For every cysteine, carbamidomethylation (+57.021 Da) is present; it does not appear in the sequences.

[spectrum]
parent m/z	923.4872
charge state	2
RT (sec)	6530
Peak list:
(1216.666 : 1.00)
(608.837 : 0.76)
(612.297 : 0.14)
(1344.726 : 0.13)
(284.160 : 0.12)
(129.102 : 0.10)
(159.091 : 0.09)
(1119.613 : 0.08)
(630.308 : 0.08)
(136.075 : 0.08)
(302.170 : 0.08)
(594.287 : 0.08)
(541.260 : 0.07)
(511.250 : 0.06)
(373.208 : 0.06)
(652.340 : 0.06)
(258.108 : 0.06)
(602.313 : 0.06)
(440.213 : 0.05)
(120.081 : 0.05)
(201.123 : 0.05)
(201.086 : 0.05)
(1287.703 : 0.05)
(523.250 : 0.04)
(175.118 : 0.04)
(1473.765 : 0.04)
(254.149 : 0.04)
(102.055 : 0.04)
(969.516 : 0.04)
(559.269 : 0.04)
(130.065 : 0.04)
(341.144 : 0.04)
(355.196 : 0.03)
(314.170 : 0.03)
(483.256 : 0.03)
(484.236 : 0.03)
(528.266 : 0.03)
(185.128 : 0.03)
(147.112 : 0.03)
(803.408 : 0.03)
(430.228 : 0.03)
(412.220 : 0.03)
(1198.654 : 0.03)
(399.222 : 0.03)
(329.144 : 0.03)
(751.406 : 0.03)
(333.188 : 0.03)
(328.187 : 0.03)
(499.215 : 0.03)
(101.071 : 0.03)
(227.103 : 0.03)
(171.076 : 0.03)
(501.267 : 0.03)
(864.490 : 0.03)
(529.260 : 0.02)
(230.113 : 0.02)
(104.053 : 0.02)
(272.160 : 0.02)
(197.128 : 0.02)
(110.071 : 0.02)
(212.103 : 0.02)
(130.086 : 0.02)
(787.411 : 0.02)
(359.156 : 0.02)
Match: TSLAEGAPPGTLVATFSAR
Conf.: 99%
Not ruled out: n/a
Modified residues: none; Share of listed intensity explained: 75%; Cleavages seen: 11 of 18; Protein: Cadherin-15 (CDH15, P55291); Location: 382-400; Protein's organism: Homo sapiens; Observed mass: 1844.960 Da; Order taken from the database: T1-L3, P9-T11, A14-F16, S17-A18
Fragment ions:
  102.055 E immonium
  120.081 F immonium
  171.076 b2-H2O
  175.118 y1
  185.128 int(LA)
  201.086 int(AE)
  201.123 int(SL)
  254.149 int(SLA-H2O)
  258.108 int(AEG)
  272.160 int(SLA)
  284.160 b3-H2O
  302.170 b3
  314.170 int(LAE)
  329.144 int(AEGA)
  333.188 y3
  355.196 b4-H2O
  373.208 b4
  484.236 b5-H2O
  541.260 b6-H2O
  559.269 b6
  602.313 a7
  608.837 y12²⁺
  612.297 b7-H2O
  630.308 b7
  652.340 y6
  751.406 y7
  864.490 y8
  1119.613 y11
  1198.654 y12-H2O
  1216.666 y12
  1287.703 y13
  1344.726 y14
  1473.765 y15

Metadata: Derived from Homo sapiens. Sample details: method: strong cation exchange fractionation; extract: strong cation exchange peptide fraction; fraction: SCX fraction 5. Digestion of the proteins employed trypsin. Peptides were fragmented with HCD.